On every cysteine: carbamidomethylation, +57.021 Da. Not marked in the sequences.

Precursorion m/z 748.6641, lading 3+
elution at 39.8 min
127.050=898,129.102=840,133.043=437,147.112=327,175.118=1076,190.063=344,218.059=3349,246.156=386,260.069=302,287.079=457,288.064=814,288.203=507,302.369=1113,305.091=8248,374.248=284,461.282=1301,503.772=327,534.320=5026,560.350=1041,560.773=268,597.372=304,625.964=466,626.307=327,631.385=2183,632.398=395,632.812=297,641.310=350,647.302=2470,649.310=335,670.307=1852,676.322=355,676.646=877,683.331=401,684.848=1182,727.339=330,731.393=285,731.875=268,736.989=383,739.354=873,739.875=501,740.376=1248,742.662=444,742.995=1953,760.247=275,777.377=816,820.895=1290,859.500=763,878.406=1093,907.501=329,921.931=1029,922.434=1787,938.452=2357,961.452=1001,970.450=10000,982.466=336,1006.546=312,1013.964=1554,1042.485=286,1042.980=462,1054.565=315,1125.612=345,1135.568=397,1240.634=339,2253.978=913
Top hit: CGSPSDSSTTEEM[Oxidation]EVAVSKAR
ID confidence: confident
Not ruled out: -
Modifications: oxidation on M13
Elemental formula: C87H146N26O39S2
Calculated mass: 2242.9682 Da
Intensity explained: 68%
Bond coverage: 18 of 20
Explained peaks:
127.050=898 <unassigned>,129.102=840 <unassigned>,133.043=437 <a1>,147.112=327 <unassigned>,175.118=1076 <y1>,190.063=344 <a2>,218.059=3349 <b2>,246.156=386 <y2>,260.069=302 <unassigned>,287.079=457 <b3-H2O>,288.064=814 <unassigned>,288.203=507 <unassigned>,302.369=1113 <unassigned>,305.091=8248 <b3>,374.248=284 <y3>,461.282=1301 <y4>,503.772=327 <y9++>,534.320=5026 <unassigned>,560.350=1041 <y5>,560.773=268 <unassigned>,597.372=304 <unassigned>,625.964=466 <unassigned>,626.307=327 <unassigned>,631.385=2183 <y6>,632.398=395 <unassigned>,632.812=297 <y11++>,641.310=350 <unassigned>,647.302=2470 <y18+++>,649.310=335 <unassigned>,670.307=1852 <unassigned>,676.322=355 <unassigned>,676.646=877 <unassigned>,683.331=401 <y12++>,684.848=1182 <unassigned>,727.339=330 <unassigned>,731.393=285 <unassigned>,731.875=268 <unassigned>,736.989=383 <unassigned>,739.354=873 <unassigned>,739.875=501 <unassigned>,740.376=1248 <unassigned>,742.662=444 <p-H2O+++>,742.995=1953 <p-NH3+++>,760.247=275 <b8-H2O>,777.377=816 <y14++>,820.895=1290 <y15++>,859.500=763 <y8>,878.406=1093 <y16++>,907.501=329 <unassigned>,921.931=1029 <y17++>,922.434=1787 <y17++ M+1>,938.452=2357 <y18-CH4SO++>,961.452=1001 <y18-H2O++>,970.450=10000 <y18++>,982.466=336 <unassigned>,1006.546=312 <y9>,1013.964=1554 <y19++>,1042.485=286 <y20++>,1042.980=462 <y20++ M+1>,1054.565=315 <unassigned>,1125.612=345 <unassigned>,1135.568=397 <y10>,1240.634=339 <unassigned>,2253.978=913 <unassigned>
Probable second peptide in the scan: KQDAFYKEQLAR, charge 2, m/z 748.89; its peaks: y7 907.501, y8 1054.565, y9 1125.612, y10 1240.634

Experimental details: Species of origin: Homo sapiens. Recorded for this sample: material: cultured breast cancer cells. Digestion of the proteins employed trypsin. For these spectra the fragmentation method was HCD.